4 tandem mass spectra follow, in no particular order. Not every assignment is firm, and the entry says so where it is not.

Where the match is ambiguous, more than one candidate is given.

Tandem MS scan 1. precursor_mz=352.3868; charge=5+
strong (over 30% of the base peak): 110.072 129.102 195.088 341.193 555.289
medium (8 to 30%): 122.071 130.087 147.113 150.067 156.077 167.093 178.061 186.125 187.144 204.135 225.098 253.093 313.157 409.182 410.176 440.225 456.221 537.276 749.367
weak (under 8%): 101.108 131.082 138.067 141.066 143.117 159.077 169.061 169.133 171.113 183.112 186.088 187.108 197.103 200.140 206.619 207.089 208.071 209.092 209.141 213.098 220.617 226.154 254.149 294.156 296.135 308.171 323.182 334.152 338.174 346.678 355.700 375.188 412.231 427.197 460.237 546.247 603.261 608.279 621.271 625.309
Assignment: SKSHANIGTIGHVDHGK
Certainty: high, 99%
Intensity explained: 59% | Source protein: Elongation factor Tu (tuf, P33166) | Measured neutral mass: 1756.898 Da
Assignments: 147.11 -> y1; 204.14 -> y2; 341.19 -> y3; 456.22 -> y4; 555.29 -> y5; 346.68 -> y6++; 749.37 -> y7; 375.19 -> y7++; 440.23 -> b4; 220.62 -> b4++; 625.31 -> b6; 313.16 -> b6++; 129.10 -> y1-H2O; 130.09 -> y1-NH3; 186.13 -> y2-H2O; 187.11 -> y2-NH3; 323.18 -> y3-H2O; 537.28 -> y5-H2O; 608.28 -> b6-NH3; 412.23 -> a4; 294.16 -> GHV internal; 296.14 -> SHA internal; 308.17 -> IGH internal; 409.18 -> GHVD internal; 410.18 -> SHAN internal; 101.11 -> Imm-K; 110.07 -> Imm-H

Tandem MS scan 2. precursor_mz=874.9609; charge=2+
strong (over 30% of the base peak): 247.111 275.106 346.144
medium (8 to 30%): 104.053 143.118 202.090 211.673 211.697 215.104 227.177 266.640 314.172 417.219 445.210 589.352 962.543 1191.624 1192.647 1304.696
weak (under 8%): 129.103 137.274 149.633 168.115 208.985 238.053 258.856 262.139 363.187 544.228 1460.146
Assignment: MEAVLENPYILITDK
Certainty: medium, 80%
Competing matches: MEALVENPYILITDK (very low, 5%)
These differ by one swap of neighbours.
Measured neutral mass: 1747.907 Da
Assignments, assuming the first: 262.14 -> y2; 363.19 -> y3; 589.35 -> y5; 962.54 -> y8; 129.10 -> y1-H2O; 104.05 -> Imm-M

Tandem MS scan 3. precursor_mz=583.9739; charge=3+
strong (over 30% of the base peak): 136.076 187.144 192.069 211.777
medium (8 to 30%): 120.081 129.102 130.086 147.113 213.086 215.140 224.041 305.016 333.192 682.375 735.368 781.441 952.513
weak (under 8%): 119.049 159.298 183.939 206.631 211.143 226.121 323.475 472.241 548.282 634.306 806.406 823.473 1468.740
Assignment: DKEPLVVYATSVDWK
Certainty: fairly high, 90%
Intensity explained: 45% | Source protein: Quinol oxidase subunit 2 (qoxA, P34957) | Measured neutral mass: 1748.900 Da
Assignments: 147.11 -> y1; 333.19 -> y2; 735.37 -> y6; 806.41 -> y7; 682.38 -> b6; 781.44 -> b7; 129.10 -> y1-H2O; 130.09 -> y1-NH3; 226.12 -> b2-H2O; 211.14 -> PL internal; 136.08 -> Imm-Y

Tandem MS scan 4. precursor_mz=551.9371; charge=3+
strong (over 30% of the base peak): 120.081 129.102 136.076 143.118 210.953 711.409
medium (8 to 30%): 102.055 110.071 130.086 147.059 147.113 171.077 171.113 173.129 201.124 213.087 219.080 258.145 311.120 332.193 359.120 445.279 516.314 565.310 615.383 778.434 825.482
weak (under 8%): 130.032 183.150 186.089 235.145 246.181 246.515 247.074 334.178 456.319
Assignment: DQDMIC[+71.0371]VYVAIGQK
Certainty: fairly high, 90%
Source protein: ATP synthase subunit alpha (atpA, P37808) | Measured neutral mass: 1652.789 Da
Assignments: 147.11 -> y1; 332.19 -> y3; 445.28 -> y4; 516.31 -> y5; 615.38 -> y6; 359.12 -> b3; 129.10 -> y1-H2O; 130.09 -> y1-NH3; 258.15 -> y2-NH3; 334.18 -> YVA internal; 136.08 -> Imm-Y

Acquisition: Material from Bacillus subtilis subsp. subtilis str. 168 was analysed. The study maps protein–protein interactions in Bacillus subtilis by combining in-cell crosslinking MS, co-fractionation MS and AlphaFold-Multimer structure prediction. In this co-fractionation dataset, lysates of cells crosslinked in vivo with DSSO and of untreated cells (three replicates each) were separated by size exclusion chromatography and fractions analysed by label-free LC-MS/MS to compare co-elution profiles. Protease for the digest: trypsin. The peptides were measured on Q Exactive.